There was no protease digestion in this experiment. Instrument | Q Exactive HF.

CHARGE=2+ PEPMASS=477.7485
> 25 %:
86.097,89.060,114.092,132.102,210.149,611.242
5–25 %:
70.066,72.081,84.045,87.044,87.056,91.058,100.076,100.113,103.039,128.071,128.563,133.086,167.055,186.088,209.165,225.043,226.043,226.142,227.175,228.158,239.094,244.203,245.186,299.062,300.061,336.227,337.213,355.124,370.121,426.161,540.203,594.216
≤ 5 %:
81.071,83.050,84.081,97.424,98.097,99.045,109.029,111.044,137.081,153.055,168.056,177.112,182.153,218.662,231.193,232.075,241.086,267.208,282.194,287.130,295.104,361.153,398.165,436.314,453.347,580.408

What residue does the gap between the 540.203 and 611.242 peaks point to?
The gap amounts to 71.039; the matching residue is alanine (A) at residue mass 71.037.

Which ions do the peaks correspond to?
m/z 132.102: y1 +L
m/z 245.186: y2 +L
m/z 355.124: b3 +(pyro)-QEN
m/z 426.161: b4 +A
m/z 540.203: b5 +N
m/z 611.242: b6 +A
m/z 114.092: y1-H2O
m/z 227.175: y2-H2O
m/z 594.216: b6-NH3
m/z 84.045: a1
m/z 398.165: a4
m/z 72.081: immonium V
m/z 86.097: immonium L/I
m/z 87.056: immonium N

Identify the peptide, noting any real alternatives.
1. (pyro)-QENANAVLL | 99%

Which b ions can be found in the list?
b3, b4, b5 and b6.

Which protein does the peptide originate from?
Paraneoplastic antigen Ma2 (PNMA2, Q9UL42), residues 59 to 67.